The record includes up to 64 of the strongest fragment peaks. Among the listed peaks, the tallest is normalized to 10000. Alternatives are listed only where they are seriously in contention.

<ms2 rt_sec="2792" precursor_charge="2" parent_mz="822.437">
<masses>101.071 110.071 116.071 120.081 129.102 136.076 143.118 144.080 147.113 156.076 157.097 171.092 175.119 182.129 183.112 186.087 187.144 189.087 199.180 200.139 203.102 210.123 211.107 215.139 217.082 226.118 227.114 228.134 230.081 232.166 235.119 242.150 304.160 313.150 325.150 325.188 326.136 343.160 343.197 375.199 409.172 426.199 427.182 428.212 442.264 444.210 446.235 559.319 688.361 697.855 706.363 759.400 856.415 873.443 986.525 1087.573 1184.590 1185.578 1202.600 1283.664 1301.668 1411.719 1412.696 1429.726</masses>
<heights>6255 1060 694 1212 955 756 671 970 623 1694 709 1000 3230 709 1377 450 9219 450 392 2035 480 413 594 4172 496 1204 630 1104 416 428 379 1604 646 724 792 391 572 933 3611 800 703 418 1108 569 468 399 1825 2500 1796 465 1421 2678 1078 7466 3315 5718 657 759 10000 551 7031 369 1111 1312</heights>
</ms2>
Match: TLQVDTLNAELAAER 99%
Elemental formula: C69H118N20O26
Explained intensity: 80%
Backbone bonds with an ion: 13 of 14
Residues the ladder does not order: T1-L2
Assignments:
y11	1202.600
a2	187.144
y8	873.443
y12	1301.668
Imm-Q	101.071
y10	1087.573
b2	215.139
b3	343.197
y9	986.525
y1	175.119
y7	759.400
y5	559.319
int QV-CO	200.139
y4	446.235
y6	688.361
int LQ	242.150
y13-H2O(2+)	706.363
y13	1429.726
y13-NH3	1412.696
int QV	228.134
y8-NH3	856.415
int QVD	343.160
y3	375.199
y11-NH3	1185.578
y11-H2O	1184.590
y2	304.160
int LNAE	428.212
y12-H2O	1283.664
int DT	217.082
b4	442.264
int NA	186.087
int DT-CO	189.087
int QVDT	444.210
b3-H2O	325.188
y13-H2O	1411.719

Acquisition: Species: Homo sapiens. Sample details: clinical group: histologically normal; time: adult; material: lung; extract: basic reversed-phase peptide fractionation; method: basic reversed-phase fractionation, LTQ Orbitrap Velos; fraction: 03. Fragmentation mode: HCD.